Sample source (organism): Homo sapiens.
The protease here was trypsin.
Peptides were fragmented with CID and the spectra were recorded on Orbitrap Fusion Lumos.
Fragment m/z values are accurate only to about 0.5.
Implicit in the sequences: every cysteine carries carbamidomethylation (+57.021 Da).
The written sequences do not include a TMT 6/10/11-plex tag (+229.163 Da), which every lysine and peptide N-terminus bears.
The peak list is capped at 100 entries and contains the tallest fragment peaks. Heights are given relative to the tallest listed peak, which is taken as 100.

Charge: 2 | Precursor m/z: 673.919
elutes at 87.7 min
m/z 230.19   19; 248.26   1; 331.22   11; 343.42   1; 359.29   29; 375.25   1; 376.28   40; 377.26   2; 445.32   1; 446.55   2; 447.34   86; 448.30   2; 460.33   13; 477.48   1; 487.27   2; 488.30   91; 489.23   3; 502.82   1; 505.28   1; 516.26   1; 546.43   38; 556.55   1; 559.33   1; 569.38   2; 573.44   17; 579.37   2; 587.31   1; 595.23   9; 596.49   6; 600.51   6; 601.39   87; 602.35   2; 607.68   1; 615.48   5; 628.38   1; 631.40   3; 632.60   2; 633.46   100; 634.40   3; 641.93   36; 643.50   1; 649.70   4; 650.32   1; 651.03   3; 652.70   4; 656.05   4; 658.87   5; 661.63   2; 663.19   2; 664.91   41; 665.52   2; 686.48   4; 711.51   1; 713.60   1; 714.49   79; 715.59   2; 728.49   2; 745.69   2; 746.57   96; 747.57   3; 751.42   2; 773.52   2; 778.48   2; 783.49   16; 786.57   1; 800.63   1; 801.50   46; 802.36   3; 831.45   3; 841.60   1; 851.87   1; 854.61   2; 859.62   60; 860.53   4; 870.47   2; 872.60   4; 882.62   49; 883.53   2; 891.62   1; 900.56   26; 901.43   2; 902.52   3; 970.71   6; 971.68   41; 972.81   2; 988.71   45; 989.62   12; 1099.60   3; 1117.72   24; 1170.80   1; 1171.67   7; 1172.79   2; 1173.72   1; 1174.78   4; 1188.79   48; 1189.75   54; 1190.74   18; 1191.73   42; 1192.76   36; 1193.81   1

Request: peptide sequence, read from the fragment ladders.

Precursor m/z 673.919, charge 2+, neutral mass 1345.823 Da.

y series, C-terminal end first, starting from the mass of water plus a proton (19.018):
y1 376.28: +357.26 = K(+229.16)
y2 447.34: +71.06 = A
y3 546.43: +99.09 = V
y4 633.46: +87.03 = S
y5 746.57: +113.11 = L/I
y6 859.62: +113.05 = L/I
y7 988.71: +129.09 = E
How far from the last y ion to MH+? 358.12 = E with the terminal +229.16

b series, reading in from the N-terminus, initial value a proton (1.007):
b1 359.29: +358.28 = E with the terminal +229.16
b2 488.30: +129.01 = E
b3 601.39: +113.09 = L/I
b4 714.49: +113.10 = L/I
b5 801.50: +87.01 = S
b6 900.56: +99.06 = V
b7 971.68: +71.12 = A
Last b ion to whole peptide (MH+, less water): 357.14 = K(+229.16)

We match the spectrum to EEILSVAK, calculated mass 1345.822 Da. The mass differences alone cannot distinguish L from I.

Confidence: 99%
Labelled peaks: y4 = 633.46, y5 = 746.57, b2 = 488.30, b3 = 601.39, y2 = 447.34, b4 = 714.49, y6 = 859.62, b5 = 801.50, y7 = 988.71, prec-H2O 2+ = 664.91, b7 = 971.68, y1 = 376.28, y3 = 546.43, b1 = 359.29, b6 = 900.56, a3 = 573.44, b5-H2O = 783.49, a2 = 460.33, y7 13C = 989.62, a1 = 331.22, y7-H2O = 970.71, y4-H2O = 615.48, y6 13C = 860.53, a4 = 686.48, a6 = 872.60, b2 13C = 489.23, y4 13C = 634.40, y5 13C = 747.57, b5 13C = 802.36, b6 13C = 901.43, b3 13C = 602.35, y5-H2O = 728.49, a5 = 773.52, y2 13C = 448.30, b7 13C = 972.81, b4 13C = 715.59, y1 13C = 377.26